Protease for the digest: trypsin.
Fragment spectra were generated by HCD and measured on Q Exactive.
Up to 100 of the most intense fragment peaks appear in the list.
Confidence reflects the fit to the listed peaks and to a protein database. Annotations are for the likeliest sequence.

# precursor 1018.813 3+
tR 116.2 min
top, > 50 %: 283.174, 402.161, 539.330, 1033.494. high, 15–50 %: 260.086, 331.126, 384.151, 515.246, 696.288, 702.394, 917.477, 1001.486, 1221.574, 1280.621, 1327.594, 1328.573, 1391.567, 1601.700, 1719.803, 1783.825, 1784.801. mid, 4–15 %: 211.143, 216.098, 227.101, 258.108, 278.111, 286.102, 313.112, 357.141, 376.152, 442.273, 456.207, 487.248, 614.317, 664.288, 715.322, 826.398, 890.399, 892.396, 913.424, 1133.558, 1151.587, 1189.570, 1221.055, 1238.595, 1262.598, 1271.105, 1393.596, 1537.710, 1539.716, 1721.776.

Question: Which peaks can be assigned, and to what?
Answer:
- y5+, 539.33
- b5+, 402.16
- y18++, 1033.49
- int(PGK), 283.17
- b5-H2O+, 384.15
- y15+, 1783.83
- b3+, 260.09
- y6+, 702.39
- b6+, 515.25
- y15-CH4SO+, 1719.80
- y11+, 1280.62
- y8+, 917.48
- b4+, 331.13
- int(VEM(ox)), 376.15
- b9+, 890.40
- y15++, 892.40
- y10+, 1151.59
- int(PL), 211.14
- y13+, 1539.72
- b7+, 614.32
- b4-H2O+, 313.11
- y21++, 1221.06
- y4+, 442.27
- y11-H2O+, 1262.60
- b9-CH4SO+, 826.40
- a6+, 487.25
- y10-H2O+, 1133.56
- int(DAA), 258.11
- int(SQ), 216.10

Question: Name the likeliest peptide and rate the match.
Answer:
1. SGDAAIVEM(ox)VPGKPM(ox)C(cam)VESFSQYPPLGR | very high

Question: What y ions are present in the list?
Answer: y4, y5, y6, y8, y10, y11, y13, y15, y18 and y21.

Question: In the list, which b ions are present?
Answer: b3, b4, b5, b6, b7 and b9.

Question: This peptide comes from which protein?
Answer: Elongation factor 1-alpha 2 (Eef1a2, P62631), residues 396 to 423.